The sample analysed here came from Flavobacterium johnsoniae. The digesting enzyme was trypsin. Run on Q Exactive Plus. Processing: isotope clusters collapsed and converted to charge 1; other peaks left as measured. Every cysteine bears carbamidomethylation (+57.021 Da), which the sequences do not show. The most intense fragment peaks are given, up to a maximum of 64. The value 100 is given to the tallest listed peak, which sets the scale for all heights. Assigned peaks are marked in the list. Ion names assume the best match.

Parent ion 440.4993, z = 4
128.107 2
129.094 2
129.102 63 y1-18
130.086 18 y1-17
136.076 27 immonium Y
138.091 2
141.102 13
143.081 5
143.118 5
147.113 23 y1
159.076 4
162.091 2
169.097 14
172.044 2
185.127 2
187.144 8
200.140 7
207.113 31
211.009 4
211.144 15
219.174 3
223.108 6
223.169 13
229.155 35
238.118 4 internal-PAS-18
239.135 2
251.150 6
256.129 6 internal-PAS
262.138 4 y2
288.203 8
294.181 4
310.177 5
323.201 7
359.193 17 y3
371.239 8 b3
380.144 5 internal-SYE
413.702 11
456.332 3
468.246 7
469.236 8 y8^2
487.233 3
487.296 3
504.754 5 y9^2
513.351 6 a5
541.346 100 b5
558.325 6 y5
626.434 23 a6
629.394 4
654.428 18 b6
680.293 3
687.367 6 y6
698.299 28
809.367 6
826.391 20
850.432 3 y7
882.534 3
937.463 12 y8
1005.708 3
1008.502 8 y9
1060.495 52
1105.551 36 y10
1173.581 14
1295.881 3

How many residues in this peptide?
The peptide has 16 residues.

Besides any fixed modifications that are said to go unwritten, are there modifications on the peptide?
No, none to report.

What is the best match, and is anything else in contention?
  RITIGLPASYEAKPDK 99%

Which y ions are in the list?
y1, y2, y3, y5, y6, y7, y8, y9 and y10.

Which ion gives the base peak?
The signal at m/z 541.346 corresponds to b5, namely the first 5 residues (RITIG), charge 1+.